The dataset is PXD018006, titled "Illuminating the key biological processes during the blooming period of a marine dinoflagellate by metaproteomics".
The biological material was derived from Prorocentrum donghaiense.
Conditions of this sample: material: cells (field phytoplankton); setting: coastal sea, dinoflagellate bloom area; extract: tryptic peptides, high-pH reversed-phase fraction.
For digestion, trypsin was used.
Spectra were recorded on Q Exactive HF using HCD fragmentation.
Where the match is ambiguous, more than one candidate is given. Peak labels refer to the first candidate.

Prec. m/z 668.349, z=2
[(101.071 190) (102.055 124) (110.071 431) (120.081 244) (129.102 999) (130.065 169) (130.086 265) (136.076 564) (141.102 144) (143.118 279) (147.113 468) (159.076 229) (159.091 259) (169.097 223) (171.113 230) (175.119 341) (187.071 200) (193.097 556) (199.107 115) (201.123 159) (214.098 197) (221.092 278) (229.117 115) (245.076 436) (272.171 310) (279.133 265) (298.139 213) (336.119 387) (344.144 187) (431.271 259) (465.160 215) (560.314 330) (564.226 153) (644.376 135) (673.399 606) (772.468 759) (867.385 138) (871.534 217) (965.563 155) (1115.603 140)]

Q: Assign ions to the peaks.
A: 147.113 -> y1; 431.271 -> y4; 560.314 -> y5; 673.399 -> y6; 772.468 -> y7; 871.534 -> y8; 1115.603 -> y10; 221.092 -> b2; 336.119 -> b3; 465.160 -> b4; 564.226 -> b5; 129.102 -> y1-H2O; 130.086 -> y1-NH3; 193.097 -> a2; 201.123 -> int. EV-CO; 229.117 -> int. EV; 245.076 -> int. DE; 344.144 -> int. DEV; 102.055 -> imm(E); 136.076 -> imm(Y)

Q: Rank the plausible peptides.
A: GYDEVVLEAGRK, probability 0.99

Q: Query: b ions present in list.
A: b2, b3, b4 and b5.

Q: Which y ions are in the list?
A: y1, y4, y5, y6, y7, y8 and y10.

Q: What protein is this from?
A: Acetyl-CoA carboxylase (PCOR1329_LOCUS80210, A0ABN9XVH8, Prorocentrum cordatum), residues 1003 to 1014; number of other genes with the same peptide: 1.

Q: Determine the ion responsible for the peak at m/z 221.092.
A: The annotation at m/z 221.092 is b2, which stands for the first 2 residues (GY), charge 1+.